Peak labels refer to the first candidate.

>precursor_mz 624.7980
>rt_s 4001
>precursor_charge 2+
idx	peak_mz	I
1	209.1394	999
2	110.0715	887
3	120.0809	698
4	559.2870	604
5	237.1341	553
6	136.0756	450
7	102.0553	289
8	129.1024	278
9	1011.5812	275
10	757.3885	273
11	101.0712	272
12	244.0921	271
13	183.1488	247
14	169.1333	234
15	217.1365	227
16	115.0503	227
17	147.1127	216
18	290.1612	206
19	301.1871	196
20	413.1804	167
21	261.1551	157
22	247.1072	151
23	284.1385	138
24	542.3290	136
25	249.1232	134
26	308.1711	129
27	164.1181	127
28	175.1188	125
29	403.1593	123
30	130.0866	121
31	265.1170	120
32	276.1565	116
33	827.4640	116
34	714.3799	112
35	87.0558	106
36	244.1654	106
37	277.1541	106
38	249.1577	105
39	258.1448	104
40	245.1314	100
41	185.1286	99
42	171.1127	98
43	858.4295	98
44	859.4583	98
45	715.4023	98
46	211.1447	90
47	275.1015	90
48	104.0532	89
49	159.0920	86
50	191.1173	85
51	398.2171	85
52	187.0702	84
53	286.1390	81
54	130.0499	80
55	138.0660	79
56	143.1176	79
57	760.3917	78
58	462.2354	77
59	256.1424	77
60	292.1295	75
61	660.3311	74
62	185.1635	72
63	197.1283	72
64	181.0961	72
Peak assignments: 120.0809: immonium F, 559.2870: y4, 102.0553: immonium E, 129.1024: y1-H2O, 757.3885: y6, 244.0921: b3, 115.0503: b2, 147.1127: y1, 413.1804: int. PWE, 130.0866: y1-NH3, 276.1565: y2, 87.0558: a2, 258.1448: y2-H2O, 858.4295: y7, 159.0920: immonium W, 462.2354: y3, 660.3311: y5
Candidates:
- GGEFTPTPWEK | 0.99
Modifications: none; Calculated monoisotopic mass: 1247.5823 Da; Precursor mass error: -0.6 ppm; Explained intensity: 32%; Bonds covered: 9 of 10; Neutral mass: 1247.581 Da

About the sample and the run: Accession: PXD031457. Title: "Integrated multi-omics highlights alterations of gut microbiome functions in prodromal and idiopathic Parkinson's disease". Sample details: organism: human gut metagenome; material: feces. Protease for the digest: trypsin. The measurements were made on Q Exactive HF.